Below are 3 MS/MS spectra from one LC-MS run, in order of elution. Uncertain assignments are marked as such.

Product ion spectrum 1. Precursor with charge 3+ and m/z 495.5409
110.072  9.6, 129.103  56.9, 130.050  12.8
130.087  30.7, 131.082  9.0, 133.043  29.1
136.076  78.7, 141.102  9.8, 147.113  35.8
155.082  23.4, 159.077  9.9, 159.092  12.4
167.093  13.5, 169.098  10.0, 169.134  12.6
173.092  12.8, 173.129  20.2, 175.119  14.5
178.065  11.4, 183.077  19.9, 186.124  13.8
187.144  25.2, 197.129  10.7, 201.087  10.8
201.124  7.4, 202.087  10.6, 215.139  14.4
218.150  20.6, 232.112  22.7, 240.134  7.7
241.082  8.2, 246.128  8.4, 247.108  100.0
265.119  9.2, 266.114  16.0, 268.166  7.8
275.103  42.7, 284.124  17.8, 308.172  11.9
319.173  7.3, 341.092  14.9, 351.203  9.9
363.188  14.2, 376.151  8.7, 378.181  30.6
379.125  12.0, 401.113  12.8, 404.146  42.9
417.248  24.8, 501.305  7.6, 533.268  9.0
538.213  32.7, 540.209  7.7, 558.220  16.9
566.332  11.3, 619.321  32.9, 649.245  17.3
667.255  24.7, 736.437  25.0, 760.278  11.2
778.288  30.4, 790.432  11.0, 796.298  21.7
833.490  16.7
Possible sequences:
- EYEAT(-h2o)LEEC(cam)C(cam)AK: 70%
- EYE(-h2o)ATLEEC(cam)C(cam)AK: 10%
- E(-h2o)YEATLEEC(cam)C(cam)AK: 5%
- other: 15%
Fragment annotation under the best match:
  129.103 y1-H2O
  130.087 y1-NH3
  133.043 C(cam) immonium
  136.076 Y immonium
  147.113 y1
  201.124 y2-NH3
  218.150 y2
  265.119 a2
  266.114 internal EAT(-h2o)-H2O
  268.166 internal AT(-h2o)L
  275.103 b2-H2O
  284.124 internal EAT(-h2o)
  378.181 y3
  404.146 b3-H2O
  538.213 y4
  558.220 b5-H2O
  649.245 y5-H2O
  667.255 y5
  778.288 y6-H2O
  796.298 y6

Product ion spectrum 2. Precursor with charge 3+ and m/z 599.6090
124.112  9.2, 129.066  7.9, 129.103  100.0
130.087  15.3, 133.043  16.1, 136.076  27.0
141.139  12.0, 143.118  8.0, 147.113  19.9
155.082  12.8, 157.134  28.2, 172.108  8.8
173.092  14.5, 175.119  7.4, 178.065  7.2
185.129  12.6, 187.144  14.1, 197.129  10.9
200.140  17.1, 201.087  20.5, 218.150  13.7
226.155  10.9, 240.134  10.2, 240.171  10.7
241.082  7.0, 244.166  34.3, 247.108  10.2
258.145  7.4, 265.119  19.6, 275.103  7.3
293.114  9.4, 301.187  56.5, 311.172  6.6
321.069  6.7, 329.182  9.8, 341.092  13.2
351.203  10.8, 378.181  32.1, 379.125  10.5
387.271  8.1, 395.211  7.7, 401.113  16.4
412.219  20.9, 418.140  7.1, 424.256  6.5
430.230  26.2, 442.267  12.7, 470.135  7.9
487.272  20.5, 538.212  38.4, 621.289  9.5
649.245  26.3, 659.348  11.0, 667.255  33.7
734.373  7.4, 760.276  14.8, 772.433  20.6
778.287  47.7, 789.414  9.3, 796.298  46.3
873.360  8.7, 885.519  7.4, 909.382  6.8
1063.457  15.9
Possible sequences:
- LAKEYEAT(-h2o)LEEC(cam)C(cam)AK: 80%
- LAKEYEATLE(-h2o)EC(cam)C(cam)AK: 5%
- other: 15%
Fragment annotation under the best match:
  129.103 y1-H2O
  130.087 y1-NH3
  133.043 C(cam) immonium
  136.076 Y immonium
  147.113 y1
  157.134 a2
  185.129 b2
  200.140 y2-H2O
  218.150 y2
  311.172 internal AKE-H2O
  329.182 internal AKE
  378.181 y3
  424.256 b4-H2O
  442.267 b4
  538.212 y4
  649.245 y5-H2O
  667.255 y5
  734.373 b6
  778.287 y6-H2O
  796.298 y6
  909.382 y7
  1063.457 y9

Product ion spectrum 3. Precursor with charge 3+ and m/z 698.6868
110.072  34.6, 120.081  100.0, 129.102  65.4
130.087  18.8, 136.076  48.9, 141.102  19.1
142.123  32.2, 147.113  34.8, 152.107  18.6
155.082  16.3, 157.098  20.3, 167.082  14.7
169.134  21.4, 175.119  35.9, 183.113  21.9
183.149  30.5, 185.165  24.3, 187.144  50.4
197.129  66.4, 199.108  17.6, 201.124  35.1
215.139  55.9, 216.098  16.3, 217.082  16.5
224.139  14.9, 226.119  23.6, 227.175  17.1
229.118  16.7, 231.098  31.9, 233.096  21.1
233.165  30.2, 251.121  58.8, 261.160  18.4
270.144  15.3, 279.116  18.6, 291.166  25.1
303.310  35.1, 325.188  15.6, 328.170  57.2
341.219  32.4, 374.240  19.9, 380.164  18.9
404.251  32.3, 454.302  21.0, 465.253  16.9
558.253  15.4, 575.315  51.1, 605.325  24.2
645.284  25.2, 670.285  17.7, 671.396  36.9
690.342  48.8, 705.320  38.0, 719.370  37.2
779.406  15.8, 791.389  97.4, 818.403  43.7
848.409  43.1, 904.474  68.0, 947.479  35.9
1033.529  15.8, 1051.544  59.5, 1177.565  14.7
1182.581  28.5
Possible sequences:
- EK(cam)GADFLVTEVENGGSLGSK: 35%
- (cam)-EKGADFLVTEVENGGSLGSK: 30%
- other: 35%
Fragment annotation under the best match:
  120.081 F immonium
  129.102 y1-H2O
  130.087 y1-NH3
  147.113 y1
  291.166 y3
  404.251 y4
  558.253 b5
  605.325 y7
  705.320 b6
  719.370 y8
  818.403 b7
  848.409 y9
  947.479 y10
  1177.565 y12

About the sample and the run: This one is from Mus musculus. Recorded for this sample: strain: C57BL/6J; material: isolated lung alveolar type 2 cells; genotype: Sftpc I73T knock-in (I73T/CreERT). Cleavage enzyme: trypsin. Instrument used: Q Exactive HF. Fragmentation used: HCD.